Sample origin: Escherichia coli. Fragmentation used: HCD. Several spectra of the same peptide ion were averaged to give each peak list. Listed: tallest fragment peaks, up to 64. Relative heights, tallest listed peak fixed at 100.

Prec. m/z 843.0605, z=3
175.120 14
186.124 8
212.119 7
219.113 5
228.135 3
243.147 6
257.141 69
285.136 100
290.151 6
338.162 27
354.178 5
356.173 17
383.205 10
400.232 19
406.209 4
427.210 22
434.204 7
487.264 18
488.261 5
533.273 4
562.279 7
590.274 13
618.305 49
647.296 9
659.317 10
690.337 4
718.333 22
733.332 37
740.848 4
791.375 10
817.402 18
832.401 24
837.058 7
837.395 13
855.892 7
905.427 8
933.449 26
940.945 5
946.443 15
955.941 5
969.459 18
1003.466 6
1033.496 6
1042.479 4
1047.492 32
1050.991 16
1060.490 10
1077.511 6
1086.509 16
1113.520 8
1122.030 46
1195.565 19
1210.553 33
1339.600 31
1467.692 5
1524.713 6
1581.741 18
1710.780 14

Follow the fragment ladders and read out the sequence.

Precursor record: m/z 843.0605 | charge 3+ | neutral mass 2526.160 Da.

Beginning at water plus a proton (19.018), read the y ions from the C-terminus:
y1 175.120: +156.102 = R
y3 400.232: +225.112 = possibly P + Q
y4 487.264: +87.032 = S
y5 618.305: +131.041 = M
y6 733.332: +115.027 = D
y7 832.401: +99.069 = V
y8 933.449: +101.048 = T
y9 1047.492: +114.043 = N
y10 1210.553: +163.061 = Y
y11 1339.600: +129.047 = E
y12 1467.692: +128.092 = K
y13 1524.713: +57.021 = G
y14 1581.741: +57.028 = G
y15 1710.780: +129.039 = E
MH+ minus the last y ion: 816.39 = an unread stretch

The b ions, taken from the N-terminus, build up from a proton (1.007):
b2 285.136: +284.129 = possibly F + H
b3 356.173: +71.037 = A
b4 427.210: +71.037 = A
b5 590.274: +163.064 = Y
b6 647.296: +57.022 = G
b7 718.333: +71.037 = A
b8 817.402: +99.069 = V
b9 946.443: +129.041 = E
b10 1003.466: +57.023 = G
b11 1060.490: +57.024 = G

Combined: {284.129}AAYGAVEGGKEYNTVDMS{225.112}R. These steps give only the mass of each gap.

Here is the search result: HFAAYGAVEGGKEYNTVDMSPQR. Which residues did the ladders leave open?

HF accounts for the 284.129 gap (calc. 284.127).
PQ accounts for the 225.112 gap (calc. 225.111).
Total: 2526.160 Da calculated, 2526.160 Da from the precursor.

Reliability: very strong
Peak assignments: 175.120 [y1] | 186.124 [GK internal] | 219.113 [FA internal] | 228.135 [GAV internal] | 243.147 [GGK internal] | 257.141 [a2] | 285.136 [b2] | 290.151 [FAA internal] | 338.162 [b3-H2O] | 356.173 [b3] | 383.205 [y3-NH3] | 400.232 [y3] | 427.210 [b4] | 487.264 [y4] | 488.261 [y4 iso1] | 562.279 [a5] | 590.274 [b5] | 618.305 [y5] | 647.296 [b6] | 659.317 [b13++] | 690.337 [a7] | 718.333 [b7] | 733.332 [y6] | 740.848 [b14++] | 791.375 [y14++] | 817.402 [b8] | 832.401 [y7] | 837.058 [prec-H2O+++] | 837.395 [prec-NH3+++] | 855.892 [y15++] | 905.427 [y16++] | 933.449 [y8] | 940.945 [y17++] | 946.443 [b9] | 969.459 [y18++] | 1003.466 [b10] | 1042.479 [b11-H2O] | 1047.492 [y9] | 1050.991 [y19++] | 1060.490 [b11] | 1077.511 [y20-H2O++] | 1086.509 [y20++] | 1113.520 [y21-NH3++] | 1122.030 [y21++] | 1195.565 [y22++] | 1210.553 [y10] | 1339.600 [y11] | 1467.692 [y12] | 1524.713 [y13] | 1581.741 [y14] | 1710.780 [y15]